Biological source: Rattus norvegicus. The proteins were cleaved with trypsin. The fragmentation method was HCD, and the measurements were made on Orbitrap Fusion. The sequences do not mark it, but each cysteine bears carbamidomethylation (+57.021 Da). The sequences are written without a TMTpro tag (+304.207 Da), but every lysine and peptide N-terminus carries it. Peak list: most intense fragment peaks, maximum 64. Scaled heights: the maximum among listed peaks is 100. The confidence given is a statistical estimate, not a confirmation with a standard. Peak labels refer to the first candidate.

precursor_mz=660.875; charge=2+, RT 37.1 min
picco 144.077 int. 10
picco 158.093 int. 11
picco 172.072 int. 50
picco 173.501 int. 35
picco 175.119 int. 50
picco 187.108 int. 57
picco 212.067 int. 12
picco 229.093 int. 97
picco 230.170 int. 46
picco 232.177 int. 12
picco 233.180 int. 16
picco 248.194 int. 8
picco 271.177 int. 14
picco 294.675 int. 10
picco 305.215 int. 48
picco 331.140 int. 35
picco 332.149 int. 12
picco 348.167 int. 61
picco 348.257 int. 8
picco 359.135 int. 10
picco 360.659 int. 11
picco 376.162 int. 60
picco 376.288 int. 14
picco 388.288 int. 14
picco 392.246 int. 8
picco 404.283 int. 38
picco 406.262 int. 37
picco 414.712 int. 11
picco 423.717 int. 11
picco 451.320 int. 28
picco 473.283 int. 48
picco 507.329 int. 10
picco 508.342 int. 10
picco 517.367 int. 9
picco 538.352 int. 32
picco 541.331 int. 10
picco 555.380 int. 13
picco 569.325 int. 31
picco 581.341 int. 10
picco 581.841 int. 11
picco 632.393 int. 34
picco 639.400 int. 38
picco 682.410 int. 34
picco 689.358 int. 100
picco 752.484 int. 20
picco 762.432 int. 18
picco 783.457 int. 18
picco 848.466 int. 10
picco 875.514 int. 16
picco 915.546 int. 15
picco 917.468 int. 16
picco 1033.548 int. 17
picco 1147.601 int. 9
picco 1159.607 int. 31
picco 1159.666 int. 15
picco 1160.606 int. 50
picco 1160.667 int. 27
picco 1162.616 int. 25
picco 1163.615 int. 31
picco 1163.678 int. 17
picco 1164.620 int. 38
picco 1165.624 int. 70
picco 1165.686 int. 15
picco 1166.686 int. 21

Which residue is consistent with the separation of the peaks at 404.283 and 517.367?
Spacing 113.084 -> leucine or isoleucine (L/I), residue mass 113.084.

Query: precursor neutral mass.
1319.735 Da, which is the difference m/z − 1.00728 multiplied by 2.

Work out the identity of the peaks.
175.119 (y1 +R), 473.283 (y4 +GQL), 689.358 (y6 +SE), 917.468 (y8 +LD), 404.283 (b1 +V), 517.367 (b2 +L), 632.393 (b3 +D), 848.466 (b5 +SE), 1033.548 (b7 +GQ), 158.093 (y1-17), 271.177 (y2-17), 376.288 (a1), 305.215 (whole tag)

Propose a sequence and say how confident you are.
1) VLDSEGQLR [99%]

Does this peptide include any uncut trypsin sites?
None present.

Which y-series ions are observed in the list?
y1, y4, y6 and y8.

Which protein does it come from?
Elastin microfibril interfacer 1 (Emilin1, A0A8I6AGS7), residues 552 to 560; it is shared, with other genes numbering 1.